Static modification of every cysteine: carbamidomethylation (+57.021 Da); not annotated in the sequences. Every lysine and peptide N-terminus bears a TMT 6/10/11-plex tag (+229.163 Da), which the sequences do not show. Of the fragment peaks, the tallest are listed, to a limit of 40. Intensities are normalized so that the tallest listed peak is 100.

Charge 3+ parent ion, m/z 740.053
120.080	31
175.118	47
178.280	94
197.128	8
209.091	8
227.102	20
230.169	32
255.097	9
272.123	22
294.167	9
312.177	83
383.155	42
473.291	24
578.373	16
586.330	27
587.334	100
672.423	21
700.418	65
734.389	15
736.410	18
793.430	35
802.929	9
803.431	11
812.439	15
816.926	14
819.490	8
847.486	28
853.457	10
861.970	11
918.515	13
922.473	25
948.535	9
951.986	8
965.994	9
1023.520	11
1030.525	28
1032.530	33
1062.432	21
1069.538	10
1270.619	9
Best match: SGVNLFTNSFEGPVLDHR
Estimated confidence: secure
Modified residues: only the fixed ones
Molecular formula: C96[13C]4H153N26[15N]O30
Backbone bonds with an ion: 11 of 17
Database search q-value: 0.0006
Source protein: Complement component C8 beta chain (C8B, A0A8C0LYP7)
Protein positions: 177-194
Observed mass: 2217.137 Da
Order taken from the database: S1-V3, N8-S9, P13-D16
Annotation:
120.080  imm(F)
175.118  y(1)
197.128  internal PV
230.169  tag ion
294.167  y(2)-H2O
312.177  y(2)
473.291  b(3)
587.334  b(4)
672.423  a(5)
700.418  b(5)
736.410  y(6)
793.430  y(7)
819.490  a(6)
847.486  b(6)
922.473  y(8)
948.535  b(7)
1069.538  y(9)
1270.619  y(11)

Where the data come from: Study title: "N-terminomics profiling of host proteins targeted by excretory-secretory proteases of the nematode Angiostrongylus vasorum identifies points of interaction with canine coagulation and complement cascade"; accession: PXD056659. The study covers Canis lupus familiaris and Angiostrongylus vasorum. The sample: material: serum; health: healthy; tmt channels: Angiostrongylus vasorum ESP-treated and PBS control, 5 dogs each; extract: post-polymer N-terminal peptides (TAILS). The protease here was trypsin. Setup: Orbitrap Fusion Lumos, HCD.